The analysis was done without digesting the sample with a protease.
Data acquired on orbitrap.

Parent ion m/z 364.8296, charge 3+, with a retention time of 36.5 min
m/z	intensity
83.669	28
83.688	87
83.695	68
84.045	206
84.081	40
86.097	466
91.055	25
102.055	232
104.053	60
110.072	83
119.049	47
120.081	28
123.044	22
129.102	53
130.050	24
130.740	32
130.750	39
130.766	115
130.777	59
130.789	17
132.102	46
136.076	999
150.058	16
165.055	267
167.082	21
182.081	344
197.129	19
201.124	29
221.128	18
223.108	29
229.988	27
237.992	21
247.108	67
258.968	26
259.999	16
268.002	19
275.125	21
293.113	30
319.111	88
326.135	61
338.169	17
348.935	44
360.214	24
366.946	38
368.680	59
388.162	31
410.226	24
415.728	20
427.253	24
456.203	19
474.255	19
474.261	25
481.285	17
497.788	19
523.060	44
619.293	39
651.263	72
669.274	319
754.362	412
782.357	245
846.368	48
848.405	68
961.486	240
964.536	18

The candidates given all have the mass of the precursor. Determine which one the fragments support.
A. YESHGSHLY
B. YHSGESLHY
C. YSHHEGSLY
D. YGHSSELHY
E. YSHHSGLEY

YSHHSGLEY, option E.

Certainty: very high
Ions assigned: Imm-E-H2O = 84.045 | Imm-L/I = 86.097 | Imm-E = 102.055 | Imm-H = 110.072 | Imm-Y = 136.076 | y1 = 182.081 | a2 = 223.108 | HH internal = 275.125 | y2-H2O = 293.113 | b6-H2O^2+ = 326.135 | b3 = 388.162 | b8^2+ = 456.203 | b6-H2O = 651.263 | b6 = 669.274 | a7 = 754.362 | b7 = 782.357